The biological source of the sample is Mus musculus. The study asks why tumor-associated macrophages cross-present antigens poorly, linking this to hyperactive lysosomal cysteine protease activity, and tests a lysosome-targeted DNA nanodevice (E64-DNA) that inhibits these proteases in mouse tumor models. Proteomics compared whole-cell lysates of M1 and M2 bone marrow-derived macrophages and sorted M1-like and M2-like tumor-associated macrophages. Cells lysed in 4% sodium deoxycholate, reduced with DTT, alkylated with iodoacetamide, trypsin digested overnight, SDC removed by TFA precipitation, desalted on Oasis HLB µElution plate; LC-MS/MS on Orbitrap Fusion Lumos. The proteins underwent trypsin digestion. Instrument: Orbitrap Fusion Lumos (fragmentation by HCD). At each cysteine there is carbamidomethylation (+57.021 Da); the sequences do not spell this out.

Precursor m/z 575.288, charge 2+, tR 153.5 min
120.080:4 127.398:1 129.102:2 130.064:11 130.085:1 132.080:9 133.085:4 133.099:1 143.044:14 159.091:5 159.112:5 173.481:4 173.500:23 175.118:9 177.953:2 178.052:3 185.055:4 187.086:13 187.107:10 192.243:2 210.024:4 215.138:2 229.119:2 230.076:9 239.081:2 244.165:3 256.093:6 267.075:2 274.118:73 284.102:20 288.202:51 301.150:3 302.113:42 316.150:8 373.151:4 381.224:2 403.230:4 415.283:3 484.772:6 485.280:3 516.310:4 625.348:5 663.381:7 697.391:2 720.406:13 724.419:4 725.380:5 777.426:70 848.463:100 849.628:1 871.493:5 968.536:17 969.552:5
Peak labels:
ion	m/z
y1	175.118
y2	288.202
y3	403.230
y4	516.310
y5	663.381
y6	720.406
y7	777.426
y8	848.463
b2	302.113
b3	373.151
b2-H2O	284.102
a2	274.118
int. LD	229.119
imm. F	120.080
imm. W	159.091
First choice: DWAGGFLDLR [99%]
PTMs: none | Chemical formula: C53H76N14O15 | Share of listed intensity explained: 66% | Cleavages seen: 8 of 9 | From protein: Integrin alpha-L (Itgal, P24063) | Protein's organism: Mus musculus | Precursor neutral mass: 1148.561 Da | Stretches of unproven order: D1-W2